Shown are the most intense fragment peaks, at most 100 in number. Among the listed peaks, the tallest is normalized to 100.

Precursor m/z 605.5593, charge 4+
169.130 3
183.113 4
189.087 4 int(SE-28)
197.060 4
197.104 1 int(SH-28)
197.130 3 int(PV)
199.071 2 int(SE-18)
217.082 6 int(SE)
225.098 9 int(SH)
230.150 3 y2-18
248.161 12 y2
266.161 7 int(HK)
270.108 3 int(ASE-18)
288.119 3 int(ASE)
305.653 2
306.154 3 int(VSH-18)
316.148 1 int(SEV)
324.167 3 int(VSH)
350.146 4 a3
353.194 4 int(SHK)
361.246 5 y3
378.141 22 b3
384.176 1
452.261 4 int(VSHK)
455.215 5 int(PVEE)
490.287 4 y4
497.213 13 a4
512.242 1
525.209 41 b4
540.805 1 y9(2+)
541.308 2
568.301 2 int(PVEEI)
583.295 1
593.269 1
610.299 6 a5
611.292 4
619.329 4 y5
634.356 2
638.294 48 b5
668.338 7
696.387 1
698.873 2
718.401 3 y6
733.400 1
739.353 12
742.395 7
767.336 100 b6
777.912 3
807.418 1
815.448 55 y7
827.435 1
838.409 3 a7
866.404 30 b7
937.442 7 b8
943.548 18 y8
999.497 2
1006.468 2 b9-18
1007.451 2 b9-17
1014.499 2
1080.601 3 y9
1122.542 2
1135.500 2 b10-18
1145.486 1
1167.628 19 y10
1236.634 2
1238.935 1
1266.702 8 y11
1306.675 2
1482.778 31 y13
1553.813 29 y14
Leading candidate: [Gln->pyro-Glu]-QEHFLEVASEVSHKPVEEITK
Probability correct: 99%
Elemental formula: C108H167N27O36 | Monoisotopic mass: 2418.2067 Da | Explained intensity: 88% | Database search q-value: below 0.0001 | From protein: SMP domain-containing protein (SMACR_03184, A0A8S9A5M4) | Residues: 62-82 | Species: Sordaria macrospora

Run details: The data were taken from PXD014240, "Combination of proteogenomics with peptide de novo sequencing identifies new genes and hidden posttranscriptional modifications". The sample under study is from Sordaria macrospora. Experimental condition: strain: R19027 (wild type); genotype: wild type; genome: PRJNA391581; material: mycelium; time: 7 days; medium: BMM liquid medium; method: trypsin digestion, pH 8. The digesting enzyme was trypsin.